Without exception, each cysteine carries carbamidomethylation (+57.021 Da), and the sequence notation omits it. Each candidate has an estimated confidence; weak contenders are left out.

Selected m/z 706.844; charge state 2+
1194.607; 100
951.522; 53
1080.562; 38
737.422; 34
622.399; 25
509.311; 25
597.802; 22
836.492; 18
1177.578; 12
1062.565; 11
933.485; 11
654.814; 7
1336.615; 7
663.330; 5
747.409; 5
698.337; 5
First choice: SMNEDVDLSFKK
ID confidence: firm, 99%
PTMs: none | Intensity explained: 91% | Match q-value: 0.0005 | Observed mass: 1411.673 Da | Residues the ladder does not order: S9-K12
Annotation:
y4	509.311
y10++	597.802
y5	622.399
y11-NH3++	654.814
y11++	663.330
p-NH3++	698.337
y6	737.422
y7	836.492
y8	951.522
y9	1080.562
y10-NH3	1177.578
y10	1194.607

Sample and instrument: In terms of species, the sample is from Arabidopsis thaliana. Conditions of this sample: strain: Col-0; time: 2.5 weeks growth; medium: soil, 16 hour photoperiod. The digest was prepared with trypsin. MS/MS acquired on Q Exactive.